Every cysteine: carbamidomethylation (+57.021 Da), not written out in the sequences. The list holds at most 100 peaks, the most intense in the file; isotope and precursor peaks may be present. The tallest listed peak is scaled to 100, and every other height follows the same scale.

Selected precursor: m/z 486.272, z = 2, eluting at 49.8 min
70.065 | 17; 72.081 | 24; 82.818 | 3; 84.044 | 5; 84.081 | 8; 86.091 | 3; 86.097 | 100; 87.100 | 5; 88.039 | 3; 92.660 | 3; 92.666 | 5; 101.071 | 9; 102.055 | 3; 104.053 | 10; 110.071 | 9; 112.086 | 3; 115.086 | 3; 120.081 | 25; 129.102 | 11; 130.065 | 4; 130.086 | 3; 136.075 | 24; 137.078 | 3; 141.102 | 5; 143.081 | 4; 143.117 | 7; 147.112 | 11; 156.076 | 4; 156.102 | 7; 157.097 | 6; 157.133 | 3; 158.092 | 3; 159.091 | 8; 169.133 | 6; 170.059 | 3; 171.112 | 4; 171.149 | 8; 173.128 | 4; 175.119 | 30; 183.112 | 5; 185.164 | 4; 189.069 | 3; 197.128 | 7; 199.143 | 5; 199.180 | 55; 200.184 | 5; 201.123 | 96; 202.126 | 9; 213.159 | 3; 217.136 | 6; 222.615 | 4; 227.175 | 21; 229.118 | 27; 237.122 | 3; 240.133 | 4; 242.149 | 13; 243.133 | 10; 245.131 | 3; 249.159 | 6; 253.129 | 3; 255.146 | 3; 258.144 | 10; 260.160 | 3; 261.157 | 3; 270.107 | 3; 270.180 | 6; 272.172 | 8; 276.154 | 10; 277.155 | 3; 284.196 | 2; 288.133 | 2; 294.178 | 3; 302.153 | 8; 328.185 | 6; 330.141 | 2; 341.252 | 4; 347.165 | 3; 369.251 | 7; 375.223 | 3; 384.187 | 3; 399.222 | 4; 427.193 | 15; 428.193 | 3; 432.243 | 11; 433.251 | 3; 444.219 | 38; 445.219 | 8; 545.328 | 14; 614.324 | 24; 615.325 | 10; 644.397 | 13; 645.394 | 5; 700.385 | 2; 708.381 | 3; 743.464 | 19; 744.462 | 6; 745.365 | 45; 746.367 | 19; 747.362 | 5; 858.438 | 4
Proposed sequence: LLMGIPGDR
Confidence: very strong, 99%
Mods: none
Formula: C42H74N12O12S
Share of listed intensity explained: 42%
Bond coverage: 5 of 8
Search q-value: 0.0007
Source protein: UV excision repair protein RAD23 homolog B (RAD23B, P54727)
Taxon: Homo sapiens
Observed mass: 970.529 Da
Order not fixed by the main ion series: G4-I5, G7-D8
Ions assigned: y1+ at 175.119, y3+ at 347.165, y4+ at 444.219, y4++ at 222.615, y6+ at 614.324, y7+ at 745.365, b2+ at 227.175, y1-NH3+ at 158.092, y3-NH3+ at 330.141, y4-NH3+ at 427.193, a2+ at 199.180, int. PGD at 270.107, int. LMG at 302.153, P immonium at 70.065, L/I immonium at 86.097, D immonium at 88.039, M immonium at 104.053, R-NH3 immonium at 112.086, L/I immonium 13C at 87.100, a2+ 13C at 200.184, y4-NH3+ 13C at 428.193, y4+ 13C at 445.219, y6+ 13C at 615.325, y7+ 13C at 746.367

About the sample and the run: Origin (species): Homo sapiens. Experimental condition: material: saliva. Digest: trypsin. Instrument: Q Exactive; fragmentation: HCD.